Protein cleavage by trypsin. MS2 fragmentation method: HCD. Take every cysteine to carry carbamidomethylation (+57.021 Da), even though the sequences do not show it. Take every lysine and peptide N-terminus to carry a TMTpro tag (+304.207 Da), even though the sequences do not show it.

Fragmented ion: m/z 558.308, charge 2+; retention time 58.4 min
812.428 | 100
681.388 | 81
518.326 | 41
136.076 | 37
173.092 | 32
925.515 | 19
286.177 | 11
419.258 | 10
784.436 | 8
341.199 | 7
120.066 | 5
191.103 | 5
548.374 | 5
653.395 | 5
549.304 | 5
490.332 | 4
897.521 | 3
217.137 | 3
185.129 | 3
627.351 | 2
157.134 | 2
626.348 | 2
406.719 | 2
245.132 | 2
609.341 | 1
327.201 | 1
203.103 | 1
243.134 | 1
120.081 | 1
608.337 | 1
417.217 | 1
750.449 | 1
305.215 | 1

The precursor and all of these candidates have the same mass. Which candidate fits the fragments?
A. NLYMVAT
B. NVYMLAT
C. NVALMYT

The answer is B.

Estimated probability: 99%
Matched peaks: 120.066 [y1], 136.076 [immonium Y], 157.134 [int. LA-28], 173.092 [y2-18], 185.129 [int. LA], 191.103 [y2], 217.137 [int. ML-28], 245.132 [int. ML], 286.177 [y3-18], 305.215 [whole tag], 417.217 [y4-18], 419.258 [b1], 490.332 [a2], 518.326 [b2], 549.304 [p-18^2], 653.395 [a3], 681.388 [b3], 784.436 [a4], 812.428 [b4], 897.521 [a5], 925.515 [b5]